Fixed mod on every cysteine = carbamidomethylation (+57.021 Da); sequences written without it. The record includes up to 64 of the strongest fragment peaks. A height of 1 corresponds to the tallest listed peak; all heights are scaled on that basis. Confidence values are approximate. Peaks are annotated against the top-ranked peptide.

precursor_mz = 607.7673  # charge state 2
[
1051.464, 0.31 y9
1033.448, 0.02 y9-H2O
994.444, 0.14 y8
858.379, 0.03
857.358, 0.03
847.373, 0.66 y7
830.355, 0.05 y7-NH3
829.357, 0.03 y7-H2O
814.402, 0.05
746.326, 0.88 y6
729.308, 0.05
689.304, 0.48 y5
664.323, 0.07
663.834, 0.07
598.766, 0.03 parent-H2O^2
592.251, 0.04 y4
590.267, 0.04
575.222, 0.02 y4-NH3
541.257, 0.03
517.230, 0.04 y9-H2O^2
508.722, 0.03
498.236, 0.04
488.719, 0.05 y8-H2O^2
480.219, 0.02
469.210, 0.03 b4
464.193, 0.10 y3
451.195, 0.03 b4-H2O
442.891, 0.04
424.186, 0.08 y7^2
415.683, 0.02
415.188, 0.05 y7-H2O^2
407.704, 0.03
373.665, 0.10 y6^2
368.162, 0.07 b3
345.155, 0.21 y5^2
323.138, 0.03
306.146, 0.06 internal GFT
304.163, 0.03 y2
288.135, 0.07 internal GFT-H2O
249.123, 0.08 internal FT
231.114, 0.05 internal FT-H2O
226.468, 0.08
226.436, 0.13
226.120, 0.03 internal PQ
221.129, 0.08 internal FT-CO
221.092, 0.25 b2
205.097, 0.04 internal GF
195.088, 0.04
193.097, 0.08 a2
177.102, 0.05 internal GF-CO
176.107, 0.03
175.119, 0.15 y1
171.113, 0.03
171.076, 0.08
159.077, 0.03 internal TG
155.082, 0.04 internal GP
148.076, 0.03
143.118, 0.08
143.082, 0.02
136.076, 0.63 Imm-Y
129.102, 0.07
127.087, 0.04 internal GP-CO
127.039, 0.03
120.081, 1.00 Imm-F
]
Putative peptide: YGFTGPQCER (confidence 99%)
Modified residues: only the fixed ones; Calculated mass: 1213.5186 Da; Precursor neutral mass: 1213.520 Da

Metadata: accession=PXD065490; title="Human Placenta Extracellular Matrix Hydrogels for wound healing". Sample organism: Homo sapiens. Sample details: material: decellularized placental extracellular matrix. The protein sample was treated with trypsin for digestion. Measurements were performed with Orbitrap Exploris 480 as the instrument.